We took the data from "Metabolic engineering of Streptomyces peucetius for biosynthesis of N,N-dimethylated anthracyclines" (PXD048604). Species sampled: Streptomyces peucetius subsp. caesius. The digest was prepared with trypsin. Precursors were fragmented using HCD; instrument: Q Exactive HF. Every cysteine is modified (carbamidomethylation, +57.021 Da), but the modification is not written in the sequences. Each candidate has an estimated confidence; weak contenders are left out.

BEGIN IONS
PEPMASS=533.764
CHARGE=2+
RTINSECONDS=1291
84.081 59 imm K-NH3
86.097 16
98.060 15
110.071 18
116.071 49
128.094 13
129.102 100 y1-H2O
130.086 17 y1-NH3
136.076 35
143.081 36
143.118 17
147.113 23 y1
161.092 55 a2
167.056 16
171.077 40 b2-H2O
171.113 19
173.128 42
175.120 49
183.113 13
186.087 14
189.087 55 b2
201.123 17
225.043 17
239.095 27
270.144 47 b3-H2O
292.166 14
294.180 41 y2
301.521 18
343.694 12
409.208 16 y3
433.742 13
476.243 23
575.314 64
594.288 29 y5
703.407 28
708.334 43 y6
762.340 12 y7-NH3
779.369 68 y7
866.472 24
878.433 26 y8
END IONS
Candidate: STVANGQDFK
Match confidence: confident, 99%
Share of listed intensity explained: 51%; Bond coverage: 7 of 9; Order not shown by the fragments: S1-T2, G6-Q7
Another precursor seems to contribute: VTYKVEATR (2+), giving y1 175.12, b2 201.12, y4 476.24, y5 575.31, y6 703.41, y7 866.47